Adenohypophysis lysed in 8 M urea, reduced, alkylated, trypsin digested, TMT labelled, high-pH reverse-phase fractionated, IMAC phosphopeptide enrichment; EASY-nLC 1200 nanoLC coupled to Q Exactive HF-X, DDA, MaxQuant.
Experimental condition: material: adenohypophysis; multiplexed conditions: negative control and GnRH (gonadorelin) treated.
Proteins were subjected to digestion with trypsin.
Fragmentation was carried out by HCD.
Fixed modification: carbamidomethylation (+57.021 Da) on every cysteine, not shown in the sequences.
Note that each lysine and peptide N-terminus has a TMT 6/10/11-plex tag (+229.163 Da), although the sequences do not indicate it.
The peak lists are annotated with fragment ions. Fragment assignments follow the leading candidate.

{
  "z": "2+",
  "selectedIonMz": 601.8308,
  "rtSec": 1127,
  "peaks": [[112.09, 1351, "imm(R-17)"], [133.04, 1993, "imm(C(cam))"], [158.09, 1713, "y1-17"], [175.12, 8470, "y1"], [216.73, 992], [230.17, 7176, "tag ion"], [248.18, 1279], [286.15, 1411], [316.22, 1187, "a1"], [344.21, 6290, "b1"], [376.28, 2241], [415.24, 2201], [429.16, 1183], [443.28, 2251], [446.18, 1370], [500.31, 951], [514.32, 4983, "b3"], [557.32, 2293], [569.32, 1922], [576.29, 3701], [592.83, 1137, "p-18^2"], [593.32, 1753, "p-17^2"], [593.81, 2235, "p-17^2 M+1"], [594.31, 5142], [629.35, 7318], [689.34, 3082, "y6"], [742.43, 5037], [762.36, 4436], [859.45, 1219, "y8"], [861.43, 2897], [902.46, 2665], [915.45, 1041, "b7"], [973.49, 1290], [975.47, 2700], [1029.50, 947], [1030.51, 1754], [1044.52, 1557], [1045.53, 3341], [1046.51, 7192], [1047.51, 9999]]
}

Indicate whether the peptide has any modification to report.
No, none to report.

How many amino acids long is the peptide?
A total of 9 residues.

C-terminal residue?
R, arginine.

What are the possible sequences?
NAVPSCGLR - very strong, 98%

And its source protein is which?
Nucleoside-triphosphatase, cancer-related (Ntpcr, A0A8I6GIM3), residues 159 to 167.

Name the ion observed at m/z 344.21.
Peak at m/z 344.21, assigned b1: the first residue (N), charge 1+.